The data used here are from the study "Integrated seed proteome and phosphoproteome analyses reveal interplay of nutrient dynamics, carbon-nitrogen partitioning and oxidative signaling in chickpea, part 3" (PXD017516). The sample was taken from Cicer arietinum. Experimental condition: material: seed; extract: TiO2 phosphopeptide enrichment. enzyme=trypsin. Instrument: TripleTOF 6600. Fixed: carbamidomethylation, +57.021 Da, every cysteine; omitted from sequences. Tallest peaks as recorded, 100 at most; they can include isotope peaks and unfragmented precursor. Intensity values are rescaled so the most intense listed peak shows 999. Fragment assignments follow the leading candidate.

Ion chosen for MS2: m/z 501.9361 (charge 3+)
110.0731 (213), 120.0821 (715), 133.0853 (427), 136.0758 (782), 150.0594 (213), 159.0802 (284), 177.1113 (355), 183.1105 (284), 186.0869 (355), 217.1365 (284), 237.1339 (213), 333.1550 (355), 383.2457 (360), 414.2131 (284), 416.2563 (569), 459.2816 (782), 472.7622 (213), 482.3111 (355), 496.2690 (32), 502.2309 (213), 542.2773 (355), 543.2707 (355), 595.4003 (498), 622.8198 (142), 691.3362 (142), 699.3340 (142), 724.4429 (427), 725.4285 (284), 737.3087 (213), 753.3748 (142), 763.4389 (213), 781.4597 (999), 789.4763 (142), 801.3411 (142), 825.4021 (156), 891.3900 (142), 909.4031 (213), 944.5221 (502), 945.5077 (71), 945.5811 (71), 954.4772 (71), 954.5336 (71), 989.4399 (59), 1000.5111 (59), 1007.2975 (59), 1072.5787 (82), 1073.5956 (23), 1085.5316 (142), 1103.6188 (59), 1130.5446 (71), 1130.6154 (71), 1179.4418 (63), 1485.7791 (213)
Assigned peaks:
y_7: 781.46
imm(Y): 136.08
imm(F): 120.08
y_8: 944.52
y_5: 595.40
y_6: 724.44
y_3: 383.25
internal GQ: 186.09
internal FGQ: 333.16
y_4: 482.31
b_5-H2O: 542.28
b_4-H2O: 414.21
imm(H): 110.07
internal VH: 237.13
y_8(2+): 472.76
y_7-H2O: 763.44
b_8: 909.40
b_8-H2O: 891.39
y_9: 1072.58
prec-NH3(3+): 496.27
Candidate sequences:
  QVFGQYGELVHVK, 99%
Formula: C70H106N18O19; Monoisotopic mass: 1502.7882 Da; Bonds covered: 7 of 12; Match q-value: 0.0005; Protein match: Polyadenylate-binding protein RBP45 isoform X1 (LOC101502174, A0A1S2YP22); Protein positions: 283-295; Protein's organism: Cicer arietinum; Order taken from the database: Q1-G4, H11-K13